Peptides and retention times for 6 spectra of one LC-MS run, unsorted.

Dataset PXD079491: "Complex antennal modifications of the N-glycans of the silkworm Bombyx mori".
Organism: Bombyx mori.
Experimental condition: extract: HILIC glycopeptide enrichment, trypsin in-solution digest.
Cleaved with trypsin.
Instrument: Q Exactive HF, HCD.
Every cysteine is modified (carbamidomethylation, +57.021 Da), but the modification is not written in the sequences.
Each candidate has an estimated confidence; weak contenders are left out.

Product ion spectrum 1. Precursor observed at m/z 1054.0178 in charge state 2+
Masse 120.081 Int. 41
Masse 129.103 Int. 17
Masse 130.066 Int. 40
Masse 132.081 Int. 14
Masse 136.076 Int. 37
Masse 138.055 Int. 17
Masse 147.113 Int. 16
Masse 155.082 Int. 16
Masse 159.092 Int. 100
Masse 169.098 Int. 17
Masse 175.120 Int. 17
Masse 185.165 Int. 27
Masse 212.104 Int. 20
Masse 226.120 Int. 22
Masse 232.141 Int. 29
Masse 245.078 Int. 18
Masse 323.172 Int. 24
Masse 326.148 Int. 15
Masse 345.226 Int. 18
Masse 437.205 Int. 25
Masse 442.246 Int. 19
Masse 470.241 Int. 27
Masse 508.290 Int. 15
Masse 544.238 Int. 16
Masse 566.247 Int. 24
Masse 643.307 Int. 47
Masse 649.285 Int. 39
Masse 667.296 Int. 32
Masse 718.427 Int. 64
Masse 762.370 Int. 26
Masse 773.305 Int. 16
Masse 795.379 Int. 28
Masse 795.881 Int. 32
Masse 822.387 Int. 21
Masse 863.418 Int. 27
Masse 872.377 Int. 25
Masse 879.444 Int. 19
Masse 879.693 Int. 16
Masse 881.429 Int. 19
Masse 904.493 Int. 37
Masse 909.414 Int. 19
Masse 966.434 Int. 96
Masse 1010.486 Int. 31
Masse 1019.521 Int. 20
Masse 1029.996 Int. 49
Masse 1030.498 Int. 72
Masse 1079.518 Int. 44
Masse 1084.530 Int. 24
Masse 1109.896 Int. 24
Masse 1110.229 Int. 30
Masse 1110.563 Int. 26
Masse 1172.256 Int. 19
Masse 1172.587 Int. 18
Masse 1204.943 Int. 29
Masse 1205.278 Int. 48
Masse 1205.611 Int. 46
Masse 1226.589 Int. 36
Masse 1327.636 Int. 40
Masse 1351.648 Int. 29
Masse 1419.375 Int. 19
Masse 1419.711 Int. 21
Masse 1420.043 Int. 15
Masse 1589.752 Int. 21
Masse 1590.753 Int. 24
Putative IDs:
1. (pyro)-QPIDETLTFIGSSQCSNVK, probability 99%
Explained peaks: 147.11 -> y1; 822.39 -> y7; 909.41 -> y8; 966.43 -> y9; 1079.52 -> y10; 1226.59 -> y11; 1327.64 -> y12; 437.21 -> b4; 566.25 -> b5; 667.30 -> b6; 881.43 -> b8; 129.10 -> y1-H2O; 649.29 -> b6-H2O; 762.37 -> b7-H2O; 863.42 -> b8-H2O; 1010.49 -> b9-H2O; 120.08 -> imm. F
Eluted at 167.2 min

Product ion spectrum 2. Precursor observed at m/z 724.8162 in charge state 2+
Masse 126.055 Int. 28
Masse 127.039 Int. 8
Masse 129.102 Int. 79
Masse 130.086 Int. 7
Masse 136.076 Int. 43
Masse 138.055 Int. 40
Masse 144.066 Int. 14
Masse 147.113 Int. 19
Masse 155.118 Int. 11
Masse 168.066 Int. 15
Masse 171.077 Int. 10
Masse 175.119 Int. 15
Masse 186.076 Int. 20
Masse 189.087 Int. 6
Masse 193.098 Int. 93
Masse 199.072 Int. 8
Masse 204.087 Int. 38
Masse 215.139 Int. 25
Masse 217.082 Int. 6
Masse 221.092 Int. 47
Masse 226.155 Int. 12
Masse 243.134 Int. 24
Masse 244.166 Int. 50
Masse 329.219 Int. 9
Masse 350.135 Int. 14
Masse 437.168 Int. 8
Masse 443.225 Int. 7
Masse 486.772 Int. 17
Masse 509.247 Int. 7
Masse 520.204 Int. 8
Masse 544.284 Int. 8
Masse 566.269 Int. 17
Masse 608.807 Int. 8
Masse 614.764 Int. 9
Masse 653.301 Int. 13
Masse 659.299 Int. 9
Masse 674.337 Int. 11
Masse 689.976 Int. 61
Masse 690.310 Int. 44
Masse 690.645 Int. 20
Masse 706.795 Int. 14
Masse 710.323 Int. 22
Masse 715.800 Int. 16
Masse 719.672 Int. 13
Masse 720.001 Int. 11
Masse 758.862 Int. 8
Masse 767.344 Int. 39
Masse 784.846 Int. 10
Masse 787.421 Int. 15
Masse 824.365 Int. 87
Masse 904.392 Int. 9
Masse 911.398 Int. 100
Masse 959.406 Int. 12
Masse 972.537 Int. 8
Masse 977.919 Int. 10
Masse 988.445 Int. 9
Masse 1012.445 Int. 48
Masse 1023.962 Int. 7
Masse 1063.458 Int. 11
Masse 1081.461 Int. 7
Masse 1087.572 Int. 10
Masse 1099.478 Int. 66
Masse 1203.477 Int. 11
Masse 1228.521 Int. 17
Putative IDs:
1. GYESTSGGGSGGGGYR, probability 99%
Explained peaks: 175.12 -> y1; 509.25 -> y5; 566.27 -> y6; 653.30 -> y7; 710.32 -> y8; 767.34 -> y9; 824.37 -> y10; 911.40 -> y11; 1012.45 -> y12; 1099.48 -> y13; 1228.52 -> y14; 614.76 -> y14++; 221.09 -> b2; 350.14 -> b3; 437.17 -> b4; 1081.46 -> y13-H2O; 520.20 -> b5-H2O; 193.10 -> a2; 715.80 -> parent-H2O++; 171.08 -> int ST-H2O; 189.09 -> int ST; 199.07 -> int ES-H2O; 217.08 -> int ES; 136.08 -> imm. Y
Eluted at 34.6 min

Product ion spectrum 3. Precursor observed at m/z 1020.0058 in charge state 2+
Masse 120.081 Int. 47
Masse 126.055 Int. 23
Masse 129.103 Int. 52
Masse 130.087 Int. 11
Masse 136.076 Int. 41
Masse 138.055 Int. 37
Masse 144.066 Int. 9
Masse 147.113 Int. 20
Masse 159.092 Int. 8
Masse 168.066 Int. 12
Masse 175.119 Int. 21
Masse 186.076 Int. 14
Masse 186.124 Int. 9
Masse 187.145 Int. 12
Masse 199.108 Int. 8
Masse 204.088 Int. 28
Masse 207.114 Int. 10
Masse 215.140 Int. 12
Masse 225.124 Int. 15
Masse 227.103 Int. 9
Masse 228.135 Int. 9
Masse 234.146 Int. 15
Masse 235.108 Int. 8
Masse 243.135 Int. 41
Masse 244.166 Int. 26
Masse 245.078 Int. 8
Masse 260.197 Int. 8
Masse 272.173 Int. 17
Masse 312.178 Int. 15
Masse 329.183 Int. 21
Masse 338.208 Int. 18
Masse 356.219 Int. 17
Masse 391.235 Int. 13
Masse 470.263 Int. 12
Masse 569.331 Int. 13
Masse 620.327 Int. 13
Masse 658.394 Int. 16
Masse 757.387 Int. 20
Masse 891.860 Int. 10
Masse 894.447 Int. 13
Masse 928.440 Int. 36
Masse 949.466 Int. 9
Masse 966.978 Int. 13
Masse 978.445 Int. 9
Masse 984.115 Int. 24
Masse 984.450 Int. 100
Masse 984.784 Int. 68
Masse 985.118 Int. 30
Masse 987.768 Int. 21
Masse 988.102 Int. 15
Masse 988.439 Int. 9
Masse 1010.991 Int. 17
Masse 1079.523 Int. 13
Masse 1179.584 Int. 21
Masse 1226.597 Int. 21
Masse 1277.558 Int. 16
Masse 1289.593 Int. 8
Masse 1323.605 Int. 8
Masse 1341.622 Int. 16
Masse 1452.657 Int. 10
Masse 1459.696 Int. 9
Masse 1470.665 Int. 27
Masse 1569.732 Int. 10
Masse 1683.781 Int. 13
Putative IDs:
1. (ac)-VTLNVEDFGQHHGETVSK, probability 99%
Explained peaks: 147.11 -> y1; 234.15 -> y2; 620.33 -> y6; 757.39 -> y7; 894.45 -> y8; 1079.52 -> y10; 1226.60 -> y11; 1341.62 -> y12; 1470.67 -> y13; 1569.73 -> y14; 1683.78 -> y15; 949.47 -> y17++; 243.14 -> b2; 356.22 -> b3; 470.26 -> b4; 569.33 -> b5; 129.10 -> y1-H2O; 130.09 -> y1-NH3; 1323.61 -> y12-H2O; 1452.66 -> y13-H2O; 225.12 -> b2-H2O; 338.21 -> b3-H2O; 215.14 -> a2; 1010.99 -> parent-H2O++; 329.18 -> int TLN; 120.08 -> imm. F
Eluted at 123.5 min

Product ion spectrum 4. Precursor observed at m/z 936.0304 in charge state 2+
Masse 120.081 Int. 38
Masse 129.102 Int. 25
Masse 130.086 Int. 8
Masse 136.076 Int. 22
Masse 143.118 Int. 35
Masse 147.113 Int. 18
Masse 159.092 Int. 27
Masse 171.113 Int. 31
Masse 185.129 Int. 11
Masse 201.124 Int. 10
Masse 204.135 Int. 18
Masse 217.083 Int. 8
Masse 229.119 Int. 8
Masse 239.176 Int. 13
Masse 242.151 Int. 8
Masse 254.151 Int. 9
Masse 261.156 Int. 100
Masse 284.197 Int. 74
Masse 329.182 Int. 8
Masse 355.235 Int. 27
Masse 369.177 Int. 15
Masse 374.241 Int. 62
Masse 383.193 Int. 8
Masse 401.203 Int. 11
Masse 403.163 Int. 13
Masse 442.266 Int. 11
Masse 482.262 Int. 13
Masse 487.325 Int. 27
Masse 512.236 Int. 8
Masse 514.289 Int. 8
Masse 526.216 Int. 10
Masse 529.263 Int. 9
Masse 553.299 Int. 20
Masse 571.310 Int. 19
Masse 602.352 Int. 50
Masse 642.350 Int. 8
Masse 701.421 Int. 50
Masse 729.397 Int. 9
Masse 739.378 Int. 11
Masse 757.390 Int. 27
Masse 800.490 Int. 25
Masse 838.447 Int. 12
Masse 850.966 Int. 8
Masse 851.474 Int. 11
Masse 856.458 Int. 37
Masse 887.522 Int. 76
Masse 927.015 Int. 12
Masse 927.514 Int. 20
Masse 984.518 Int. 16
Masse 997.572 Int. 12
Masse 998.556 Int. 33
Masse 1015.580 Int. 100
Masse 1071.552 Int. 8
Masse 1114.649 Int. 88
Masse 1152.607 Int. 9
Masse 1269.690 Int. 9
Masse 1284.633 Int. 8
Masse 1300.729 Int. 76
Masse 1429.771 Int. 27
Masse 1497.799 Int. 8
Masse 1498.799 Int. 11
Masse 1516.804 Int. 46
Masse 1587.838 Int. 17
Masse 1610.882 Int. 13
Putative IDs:
1. GLLASEWVQSVVDIIGGK, probability 99%
Explained peaks: 147.11 -> y1; 204.14 -> y2; 261.16 -> y3; 374.24 -> y4; 487.33 -> y5; 602.35 -> y6; 701.42 -> y7; 800.49 -> y8; 887.52 -> y9; 1015.58 -> y10; 1114.65 -> y11; 1300.73 -> y12; 1429.77 -> y13; 1516.80 -> y14; 1587.84 -> y15; 850.97 -> y16++; 171.11 -> b2; 284.20 -> b3; 355.24 -> b4; 442.27 -> b5; 571.31 -> b6; 757.39 -> b7; 856.46 -> b8; 984.52 -> b9; 1071.55 -> b10; 1269.69 -> b12; 1497.80 -> b14; 1610.88 -> b15; 129.10 -> y1-H2O; 130.09 -> y1-NH3; 997.57 -> y10-H2O; 998.56 -> y10-NH3; 642.35 -> y12-NH3++; 1498.80 -> y14-H2O; 553.30 -> b6-H2O; 739.38 -> b7-H2O; 838.45 -> b8-H2O; 1152.61 -> b11-H2O; 143.12 -> a2; 729.40 -> a7; 927.02 -> parent-H2O++; 927.51 -> parent-NH3++; 185.13 -> int LA; 201.12 -> int DI-CO; 217.08 -> int SE; 229.12 -> int DI; 401.20 -> int LASE; 403.16 -> int SEW; 159.09 -> imm. W; 851.47 -> y16++ 13C
Eluted at 219.8 min

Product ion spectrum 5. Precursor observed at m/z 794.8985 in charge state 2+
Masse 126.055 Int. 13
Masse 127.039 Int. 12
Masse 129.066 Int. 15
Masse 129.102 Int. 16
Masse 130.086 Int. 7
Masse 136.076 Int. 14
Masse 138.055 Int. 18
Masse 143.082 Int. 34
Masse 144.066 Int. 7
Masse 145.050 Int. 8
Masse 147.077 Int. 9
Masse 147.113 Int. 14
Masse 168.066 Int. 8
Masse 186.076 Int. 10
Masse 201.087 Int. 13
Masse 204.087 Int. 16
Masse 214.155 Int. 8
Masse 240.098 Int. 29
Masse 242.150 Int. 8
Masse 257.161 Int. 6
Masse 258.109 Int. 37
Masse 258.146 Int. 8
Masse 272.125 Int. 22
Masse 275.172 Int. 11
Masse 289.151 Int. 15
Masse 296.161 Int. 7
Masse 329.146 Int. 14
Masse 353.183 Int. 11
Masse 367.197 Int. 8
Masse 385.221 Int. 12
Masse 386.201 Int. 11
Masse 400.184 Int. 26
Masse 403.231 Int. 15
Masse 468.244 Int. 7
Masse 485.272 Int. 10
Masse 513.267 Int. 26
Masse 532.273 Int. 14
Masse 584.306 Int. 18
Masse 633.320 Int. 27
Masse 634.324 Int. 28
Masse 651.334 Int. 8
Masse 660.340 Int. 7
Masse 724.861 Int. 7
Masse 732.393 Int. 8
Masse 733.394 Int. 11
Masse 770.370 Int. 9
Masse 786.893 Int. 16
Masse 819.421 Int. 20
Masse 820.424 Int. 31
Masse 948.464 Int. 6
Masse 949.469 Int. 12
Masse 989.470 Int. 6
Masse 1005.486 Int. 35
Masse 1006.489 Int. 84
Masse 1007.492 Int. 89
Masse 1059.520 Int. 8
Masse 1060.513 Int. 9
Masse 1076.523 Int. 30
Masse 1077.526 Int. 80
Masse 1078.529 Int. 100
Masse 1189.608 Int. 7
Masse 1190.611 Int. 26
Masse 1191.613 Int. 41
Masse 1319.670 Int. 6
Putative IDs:
1. AAEQLAGESVTEQQK, probability 99%
Explained peaks: 147.11 -> y1; 275.17 -> y2; 403.23 -> y3; 532.27 -> y4; 633.32 -> y5; 732.39 -> y6; 819.42 -> y7; 948.46 -> y8; 1005.49 -> y9; 1076.52 -> y10; 1189.61 -> y11; 143.08 -> b2; 272.13 -> b3; 400.18 -> b4; 513.27 -> b5; 584.31 -> b6; 770.37 -> b8; 129.10 -> y1-H2O; 130.09 -> y1-NH3; 257.16 -> y2-H2O; 258.15 -> y2-NH3; 385.22 -> y3-H2O; 386.20 -> y3-NH3; 485.27 -> a5; 240.10 -> int AGE-H2O; 242.15 -> int LAG; 258.11 -> int AGE; 329.15 -> int AEQ
Eluted at 56.6 min

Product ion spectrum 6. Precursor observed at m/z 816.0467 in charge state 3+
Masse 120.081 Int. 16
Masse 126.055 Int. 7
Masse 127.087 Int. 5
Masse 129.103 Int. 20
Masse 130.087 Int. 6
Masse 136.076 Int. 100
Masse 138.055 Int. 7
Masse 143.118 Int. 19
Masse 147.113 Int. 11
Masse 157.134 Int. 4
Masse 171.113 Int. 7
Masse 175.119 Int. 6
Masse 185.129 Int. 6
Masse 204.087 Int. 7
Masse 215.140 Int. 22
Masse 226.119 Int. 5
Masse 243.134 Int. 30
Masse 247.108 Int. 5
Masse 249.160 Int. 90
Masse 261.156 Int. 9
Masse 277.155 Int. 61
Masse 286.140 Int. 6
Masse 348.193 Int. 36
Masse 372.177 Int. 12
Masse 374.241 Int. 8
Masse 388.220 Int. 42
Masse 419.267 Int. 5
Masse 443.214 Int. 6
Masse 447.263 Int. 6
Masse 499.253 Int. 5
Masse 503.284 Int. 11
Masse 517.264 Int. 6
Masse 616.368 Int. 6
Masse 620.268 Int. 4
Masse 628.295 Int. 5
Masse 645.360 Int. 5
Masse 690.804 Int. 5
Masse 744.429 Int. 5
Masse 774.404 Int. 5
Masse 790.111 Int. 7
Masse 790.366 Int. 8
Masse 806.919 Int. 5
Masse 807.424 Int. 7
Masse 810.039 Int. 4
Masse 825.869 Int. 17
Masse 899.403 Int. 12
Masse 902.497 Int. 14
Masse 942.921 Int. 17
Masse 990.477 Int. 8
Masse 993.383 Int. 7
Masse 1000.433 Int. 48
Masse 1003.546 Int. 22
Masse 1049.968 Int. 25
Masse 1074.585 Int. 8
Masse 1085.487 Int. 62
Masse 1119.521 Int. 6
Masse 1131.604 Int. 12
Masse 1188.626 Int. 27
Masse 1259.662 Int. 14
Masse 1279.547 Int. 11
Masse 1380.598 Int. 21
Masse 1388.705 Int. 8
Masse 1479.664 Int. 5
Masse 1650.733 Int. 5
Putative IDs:
1. YLAVDSFGNVTCESEEKEPGSK, probability 99%
Explained peaks: 147.11 -> y1; 388.22 -> y4; 517.26 -> y5; 645.36 -> y6; 774.40 -> y7; 990.48 -> y9; 1119.52 -> y10; 1279.55 -> y11; 1380.60 -> y12; 690.80 -> y12++; 1479.66 -> y13; 1650.73 -> y15; 825.87 -> y15++; 899.40 -> y16++; 942.92 -> y17++; 1000.43 -> y18++; 1049.97 -> y19++; 1085.49 -> y20++; 277.16 -> b2; 348.19 -> b3; 447.26 -> b4; 129.10 -> y1-H2O; 130.09 -> y1-NH3; 499.25 -> y5-H2O; 249.16 -> a2; 419.27 -> a4; 810.04 -> parent-H2O+++; 143.12 -> int AV-CO; 157.13 -> int LA-CO; 171.11 -> int AV; 185.13 -> int LA; 286.14 -> int AVD; 120.08 -> imm. F; 136.08 -> imm. Y
Looks chimeric with: LEEAGGATSAQIELNK (2+), giving 243.13 -> b2; 261.16 -> y2; 372.18 -> b3; 374.24 -> y3; 443.21 -> b4; 503.28 -> y4; 616.37 -> y5; 628.30 -> b7; 744.43 -> y6; 902.50 -> y8; 1003.55 -> y9; 1074.59 -> y10; 1131.60 -> y11; 1188.63 -> y12; 1259.66 -> y13; 1388.71 -> y14
Eluted at 111.9 min